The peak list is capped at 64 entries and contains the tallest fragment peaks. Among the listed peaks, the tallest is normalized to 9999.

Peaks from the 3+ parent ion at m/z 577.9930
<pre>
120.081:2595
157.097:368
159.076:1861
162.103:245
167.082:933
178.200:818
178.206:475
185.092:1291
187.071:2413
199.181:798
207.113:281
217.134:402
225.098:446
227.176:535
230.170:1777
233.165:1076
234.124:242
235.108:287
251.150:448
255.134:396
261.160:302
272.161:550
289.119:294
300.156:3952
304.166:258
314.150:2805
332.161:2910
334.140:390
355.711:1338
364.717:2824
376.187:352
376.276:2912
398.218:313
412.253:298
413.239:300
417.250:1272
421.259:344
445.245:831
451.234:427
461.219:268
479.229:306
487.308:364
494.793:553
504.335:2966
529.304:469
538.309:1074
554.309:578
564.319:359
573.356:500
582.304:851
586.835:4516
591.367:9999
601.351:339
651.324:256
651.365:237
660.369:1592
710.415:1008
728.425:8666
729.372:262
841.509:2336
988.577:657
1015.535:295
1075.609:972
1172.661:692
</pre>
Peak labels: 376.28 [y1], 504.34 [y2], 591.37 [y3], 728.43 [y4], 364.72 [y4^2+], 841.51 [y5], 421.26 [y5^2+], 988.58 [y6], 494.79 [y6^2+], 1075.61 [y7], 538.31 [y7^2+], 1172.66 [y8], 586.84 [y8^2+], 660.37 [y9^2+], 187.07 [b2], 300.16 [b3], 413.24 [b4], 487.31 [y2-17], 573.36 [y3-18], 710.42 [y4-18], 355.71 [y4-18^2+], 412.25 [y5-18^2+], 529.30 [y7-18^2+], 651.37 [y9-18^2+], 159.08 [a2], 272.16 [a3], 157.10 [internal PS-28], 167.08 [internal PS-18], 185.09 [internal PS], 199.18 [internal IL-28], 207.11 [internal SF-28], 225.10 [internal HS], 227.18 [internal IL], 233.17 [internal LF-28], 235.11 [internal SF], 251.15 [internal IH], 261.16 [internal LF], 314.15 [internal FPS-18], 332.16 [internal FPS], 398.22 [internal FIH], 445.25 [internal LFPS], 479.23 [internal FPSF], 582.30 [internal PSFIH], 120.08 [immonium F], 230.17 [cleaved tag]
Proposed peptide: DAILFPSFIHSQK(+229.16)
Estimated confidence: 0.50
Next best: DALLFPSFIHSQK(+229.16) - 0.50
The sequence fits with Ile and with Leu.
Observed mass: 1730.957 Da

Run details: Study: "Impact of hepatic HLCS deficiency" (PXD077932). The sample was prepared from Mus musculus. Conditions of this sample: run type: fraction series; material: liver; genotype: Hlcs floxed; time: 24 h fasted; tmt mix: eGFP-injected control and iCre-injected Hlcs liver knockout; fraction: 6. The digestion used trypsin. Spectra were recorded on Orbitrap Fusion Lumos using HCD fragmentation.